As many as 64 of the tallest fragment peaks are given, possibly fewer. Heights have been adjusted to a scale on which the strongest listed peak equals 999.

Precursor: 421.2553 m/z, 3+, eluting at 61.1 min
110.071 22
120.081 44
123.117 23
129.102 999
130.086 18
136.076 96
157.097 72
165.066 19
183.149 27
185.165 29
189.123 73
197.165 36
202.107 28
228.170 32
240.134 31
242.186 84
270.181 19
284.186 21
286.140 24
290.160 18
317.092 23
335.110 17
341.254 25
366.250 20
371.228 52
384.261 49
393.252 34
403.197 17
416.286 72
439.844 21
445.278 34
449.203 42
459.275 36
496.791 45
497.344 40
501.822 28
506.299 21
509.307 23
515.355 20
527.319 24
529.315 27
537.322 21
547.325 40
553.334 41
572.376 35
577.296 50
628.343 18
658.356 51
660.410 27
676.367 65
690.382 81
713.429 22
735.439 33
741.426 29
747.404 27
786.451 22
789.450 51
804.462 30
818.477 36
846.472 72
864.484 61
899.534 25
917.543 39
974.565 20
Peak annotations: 189.12 y2, 416.29 y4, 515.36 y5, 572.38 y6, 735.44 y7, 864.48 y8, 496.79 y9++, 553.33 y10++, 157.10 b2, 270.18 b3, 527.32 b5, 690.38 b6, 747.40 b7, 846.47 b8, 974.57 b9, 537.32 b10++, 509.31 b5-H2O, 129.10 a2, 242.19 a3, 818.48 a8, 228.17 internal VK, 341.25 internal VLK, 371.23 internal LKE, 384.26 internal GVKV, 449.20 internal EYGV, 136.08 imm Y
What it could be: {"GVLKEYGVKVLG": "secure"}
Mods: none
Molecular formula: C59H100N14O16
Calculated mass: 1260.7442 Da
Precursor error: -0.1 ppm
Intensity explained: 66%
Bonds covered: 9 of 11
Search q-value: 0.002
From protein: Carbamoyl-phosphate synthase [ammonia], mitochondrial (CPS1, P31327)
Residues: 524-535
Species: Homo sapiens
Measured neutral mass: 1260.744 Da
Residues whose order the peaks leave open: G1-V2, L11-G12

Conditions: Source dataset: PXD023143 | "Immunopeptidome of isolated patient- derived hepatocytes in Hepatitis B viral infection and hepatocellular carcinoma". The sample was sourced from Homo sapiens. Recorded for this sample: extract: HLA-I bound peptides (immunoprecipitation). Sample preparation did not include digestion with a protease. Recorded with HCD fragmentation (instrument: Orbitrap Fusion Lumos).